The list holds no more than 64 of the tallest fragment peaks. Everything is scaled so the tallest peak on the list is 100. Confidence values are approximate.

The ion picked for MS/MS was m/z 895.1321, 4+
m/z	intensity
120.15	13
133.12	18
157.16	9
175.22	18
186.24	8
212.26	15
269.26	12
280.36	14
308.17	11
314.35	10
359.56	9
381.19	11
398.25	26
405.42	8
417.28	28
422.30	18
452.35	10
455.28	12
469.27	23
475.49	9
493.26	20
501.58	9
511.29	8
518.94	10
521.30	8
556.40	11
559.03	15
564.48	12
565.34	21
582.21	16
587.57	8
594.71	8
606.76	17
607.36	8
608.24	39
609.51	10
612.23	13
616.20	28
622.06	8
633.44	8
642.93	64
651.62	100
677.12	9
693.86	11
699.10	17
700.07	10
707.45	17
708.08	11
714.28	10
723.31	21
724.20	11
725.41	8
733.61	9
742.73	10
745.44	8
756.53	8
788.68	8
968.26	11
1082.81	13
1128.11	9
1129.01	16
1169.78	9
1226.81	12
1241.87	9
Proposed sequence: QTFTGHESDINAIC(cam)FFPNGEAIC(cam)TGSDDASC(cam)R, 90%
Theoretical neutral mass: 3576.4980 Da | Matched intensity: 30% | Bonds covered: 8 of 31 | Observed mass: 3576.499 Da | Order not shown by the fragments: Q1-I10, N11-A12, C14-S26, S30-C31
Peak annotations: 120.15 -> immonium F, 157.16 -> y1-18, 175.22 -> y1, 422.30 -> y3, 493.26 -> y4, 559.03 -> b10(2+), 608.24 -> y5, 651.62 -> b12(2+), 708.08 -> b13(2+), 723.31 -> y6, 724.20 -> y6 isotope, 1082.81 -> y19(2+)

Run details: Species in the dataset: Homo sapiens and Mus musculus. Conditions of this sample: genotype: Abca4-/-Rdh8-/- double knockout; material: retina. Proteolytic enzyme: trypsin. Instrument used: Orbitrap Fusion Lumos. Fragmentation used: HCD. Fragment masses are of low resolution, good to about 0.5 m/z.